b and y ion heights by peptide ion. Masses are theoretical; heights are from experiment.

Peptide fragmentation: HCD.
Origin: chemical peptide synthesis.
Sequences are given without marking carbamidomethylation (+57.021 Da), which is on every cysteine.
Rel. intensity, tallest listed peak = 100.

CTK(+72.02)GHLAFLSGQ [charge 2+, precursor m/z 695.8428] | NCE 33
- 147.076 | 100 <y1>
- 204.098 | 79 <y2>
- 291.130 | 45 <y3>
- 404.214 | 8 <y4>
- 519.223 | 7 <b4>
- 551.282 | 5 <y5>
- 1129.600 | 5 <y10>
- 1244.609 | 14 <b11>

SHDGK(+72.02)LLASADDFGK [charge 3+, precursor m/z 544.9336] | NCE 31
- 147.113 | 69 <y1>
- 204.134 | 25 <y2>
- 225.098 | 13 <b2>
- 299.135 | 22 <b5(2+)>
- 326.650 | 2 <y6(2+)>
- 340.125 | 4 <b3>
- 351.203 | 35 <y3>
- 355.677 | 26 <b6(2+)>
- 370.167 | 8 <y7(2+)>
- 397.147 | 2 <b4>
- 405.685 | 6 <y8(2+)>
- 412.219 | 2 <b7(2+)>
- 447.738 | 1 <b8(2+)>
- 466.230 | 16 <y4>
- 581.257 | 27 <y5>
- 584.286 | 11 <b11(2+)>
- 597.263 | 100 <b5>
- 652.294 | 30 <y6>
- 704.851 | 3 <y13(2+)>
- 710.347 | 86 <b6>
- 739.326 | 98 <y7>
- 773.381 | 2 <y14(2+)>
- 810.363 | 74 <y8>
- 823.431 | 26 <b7>
- 894.468 | 4 <b8>
- 923.447 | 17 <y9>

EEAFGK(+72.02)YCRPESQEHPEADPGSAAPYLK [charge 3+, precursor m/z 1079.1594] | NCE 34
- 147.113 | 38 <y1>
- 259.092 | 20 <b2>
- 260.197 | 48 <y2>
- 330.130 | 24 <b3>
- 423.260 | 17 <y3>
- 520.313 | 100 <y4>
- 591.350 | 24 <y5>
- 662.387 | 12 <y6>
- 903.493 | 98 <y9>
- 963.447 | 12 <y18(2+)>
- 1315.653 | 43 <y13>